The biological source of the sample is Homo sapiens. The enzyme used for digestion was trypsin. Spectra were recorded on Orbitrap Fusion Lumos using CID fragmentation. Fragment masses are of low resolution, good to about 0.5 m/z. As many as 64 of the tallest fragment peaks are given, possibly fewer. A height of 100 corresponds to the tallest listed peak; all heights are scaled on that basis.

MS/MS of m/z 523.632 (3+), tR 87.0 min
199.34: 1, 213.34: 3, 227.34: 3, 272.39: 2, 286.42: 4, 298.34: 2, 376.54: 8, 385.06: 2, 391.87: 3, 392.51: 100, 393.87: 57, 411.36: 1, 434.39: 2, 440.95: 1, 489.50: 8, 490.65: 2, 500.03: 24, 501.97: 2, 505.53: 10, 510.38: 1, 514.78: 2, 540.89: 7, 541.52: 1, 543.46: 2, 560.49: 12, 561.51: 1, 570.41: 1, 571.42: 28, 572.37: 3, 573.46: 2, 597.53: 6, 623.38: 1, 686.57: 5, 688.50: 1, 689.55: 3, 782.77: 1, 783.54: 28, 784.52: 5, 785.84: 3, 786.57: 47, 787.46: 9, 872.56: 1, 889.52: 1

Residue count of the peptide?
Its length is 10 residues.

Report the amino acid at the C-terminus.
Lysine (K).

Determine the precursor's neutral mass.
1567.874 Da, found by subtracting 1.00728 from the m/z and multiplying the difference by 3.

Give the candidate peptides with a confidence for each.
[TMT6plex]-GFHPDPEALK[TMT6plex], 99%

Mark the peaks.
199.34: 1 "n/a", 213.34: 3 "n/a", 227.34: 3 "n/a", 272.39: 2 "n/a", 286.42: 4 "b3²⁺", 298.34: 2 "n/a", 376.54: 8 "y1", 385.06: 2 "n/a", 391.87: 3 "n/a", 392.51: 100 "b5²⁺", 393.87: 57 "y5²⁺", 411.36: 1 "n/a", 434.39: 2 "b2", 440.95: 1 "n/a", 489.50: 8 "y2", 490.65: 2 "y2+i", 500.03: 24 "y7²⁺", 501.97: 2 "n/a", 505.53: 10 "b7²⁺", 510.38: 1 "n/a", 514.78: 2 "n/a", 540.89: 7 "b8²⁺", 541.52: 1 "n/a", 543.46: 2 "n/a", 560.49: 12 "y3", 561.51: 1 "y3+i", 570.41: 1 "n/a", 571.42: 28 "b3", 572.37: 3 "b3+i", 573.46: 2 "n/a", 597.53: 6 "b9²⁺", 623.38: 1 "n/a", 686.57: 5 "n/a", 688.50: 1 "n/a", 689.55: 3 "y4", 782.77: 1 "n/a", 783.54: 28 "b5", 784.52: 5 "b5+i", 785.84: 3 "n/a", 786.57: 47 "y5", 787.46: 9 "y5+i", 872.56: 1 "n/a", 889.52: 1 "n/a"

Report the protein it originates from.
Protein LIAT1 (LIAT1, Q6ZQX7), residues 204 to 213.

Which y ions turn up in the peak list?
y1, y2, y3, y4, y5 and y7.

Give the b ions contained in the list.
b2, b3, b5, b7, b8 and b9.